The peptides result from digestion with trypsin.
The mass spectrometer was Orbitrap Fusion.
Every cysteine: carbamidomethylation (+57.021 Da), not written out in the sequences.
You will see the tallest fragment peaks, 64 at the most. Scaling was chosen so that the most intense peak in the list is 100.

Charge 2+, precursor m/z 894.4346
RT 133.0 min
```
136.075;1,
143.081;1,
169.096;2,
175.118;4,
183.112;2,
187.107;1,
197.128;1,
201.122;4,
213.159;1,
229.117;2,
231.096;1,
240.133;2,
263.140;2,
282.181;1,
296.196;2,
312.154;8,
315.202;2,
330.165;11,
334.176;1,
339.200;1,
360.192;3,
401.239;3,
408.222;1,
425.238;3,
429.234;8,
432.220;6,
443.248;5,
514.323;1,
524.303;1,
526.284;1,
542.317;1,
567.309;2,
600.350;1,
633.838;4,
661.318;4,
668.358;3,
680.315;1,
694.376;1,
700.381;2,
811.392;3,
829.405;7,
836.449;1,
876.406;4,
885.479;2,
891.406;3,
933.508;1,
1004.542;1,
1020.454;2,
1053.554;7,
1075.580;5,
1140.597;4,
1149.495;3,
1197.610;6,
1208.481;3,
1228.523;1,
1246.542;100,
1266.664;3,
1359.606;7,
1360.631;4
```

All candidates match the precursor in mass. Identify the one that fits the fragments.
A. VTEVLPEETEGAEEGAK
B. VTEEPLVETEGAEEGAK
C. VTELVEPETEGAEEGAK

VTEVLPEETEGAEEGAK, choice A. A count of matched b and y ions gives 11 for A, 5 for B and 8 for C.

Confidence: very strong, 99%
Marked peaks: 1246.542 y12+, 330.165 b3+, 429.234 b4+, 312.154 b3-H2O+, 1359.606 y13+, 443.248 int. TEVL, 201.122 b2+, 661.318 y7+, 891.406 y9+, 401.239 a4+, 1149.495 y11+, 183.112 b2-H2O+, 229.117 int. EV, 1020.454 y10+, 514.323 a5+, 213.159 int. VL, 524.303 b5-H2O+, 1228.523 y12-H2O+, 680.315 y13++, 542.317 b5+, 231.096 int. TE